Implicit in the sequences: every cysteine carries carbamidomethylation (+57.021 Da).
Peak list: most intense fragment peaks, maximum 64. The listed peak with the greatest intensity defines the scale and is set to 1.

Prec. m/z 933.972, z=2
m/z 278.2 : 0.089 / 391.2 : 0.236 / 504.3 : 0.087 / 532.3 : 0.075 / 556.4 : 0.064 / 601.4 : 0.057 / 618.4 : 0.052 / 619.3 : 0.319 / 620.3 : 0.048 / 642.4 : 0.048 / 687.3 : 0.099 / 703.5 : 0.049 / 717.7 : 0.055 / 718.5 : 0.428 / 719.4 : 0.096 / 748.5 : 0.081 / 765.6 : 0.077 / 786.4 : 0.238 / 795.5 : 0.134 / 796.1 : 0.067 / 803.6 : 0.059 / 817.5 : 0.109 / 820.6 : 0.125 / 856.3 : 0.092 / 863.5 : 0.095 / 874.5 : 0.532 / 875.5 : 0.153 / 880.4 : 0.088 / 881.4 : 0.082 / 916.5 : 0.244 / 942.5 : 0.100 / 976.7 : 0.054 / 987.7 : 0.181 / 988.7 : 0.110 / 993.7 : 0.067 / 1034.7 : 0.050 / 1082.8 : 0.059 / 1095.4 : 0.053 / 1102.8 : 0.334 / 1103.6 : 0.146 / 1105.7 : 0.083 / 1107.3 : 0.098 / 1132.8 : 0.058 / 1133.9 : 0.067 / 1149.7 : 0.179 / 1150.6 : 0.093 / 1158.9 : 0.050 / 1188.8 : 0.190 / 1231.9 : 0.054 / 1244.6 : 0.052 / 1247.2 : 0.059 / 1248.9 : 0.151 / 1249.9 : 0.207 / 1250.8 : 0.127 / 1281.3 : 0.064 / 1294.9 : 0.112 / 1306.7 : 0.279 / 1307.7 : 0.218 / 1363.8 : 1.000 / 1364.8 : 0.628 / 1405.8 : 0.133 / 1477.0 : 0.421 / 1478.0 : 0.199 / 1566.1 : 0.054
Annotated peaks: 532.3 y(4), 619.3 y(5), 718.5 y(6), 817.5 y(7), 874.5 y(8), 987.7 y(9), 1102.8 y(10), 1249.9 y(11), 1306.7 y(12), 1363.8 y(13), 1477.0 y(14), 795.5 y(15)^2, 278.2 b(2), 391.2 b(3), 504.3 b(4), 618.4 b(6), 765.6 b(7), 880.4 b(8), 993.7 b(9), 1149.7 b(11), 1248.9 b(12), 1566.1 b(15), 748.5 b(7)-17, 863.5 b(8)-17, 976.7 b(9)-17, 1132.8 b(11)-17, 620.3 y(5) M+1, 719.4 y(6) M+1, 875.5 y(8) M+1, 988.7 y(9) M+1, 1103.6 y(10) M+1, 1150.6 b(11) M+1, 1250.8 y(11) M+1, 1307.7 y(12) M+1, 1364.8 y(13) M+1, 1478.0 y(14) M+1
Candidate sequences:
1. YNIIGGFDLGVVSDDFK[Label:13C(6)15N(2)]	confident, 99%
Mods: a heavy SILAC label on K17
Chemical formula: C80[13C]6H127N17[15N]2O27
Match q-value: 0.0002
From protein: Probable glycine dehydrogenase (decarboxylating) subunit 1 (gcvPA, P64217)
Protein positions: 404-420
Species: Staphylococcus aureus

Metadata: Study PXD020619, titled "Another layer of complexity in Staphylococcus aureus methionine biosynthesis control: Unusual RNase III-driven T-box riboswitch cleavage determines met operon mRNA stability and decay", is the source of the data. The material is from Staphylococcus aureus subsp. aureus str. Newman. Sample details: strain: Newman; material: cells; medium: chemically defined medium without methionine; treatment: methionine addition after methionine deprivation; dose: 10 mM methionine. Proteolytic enzyme: trypsin. Fragment masses are of low resolution, good to about 0.5 m/z.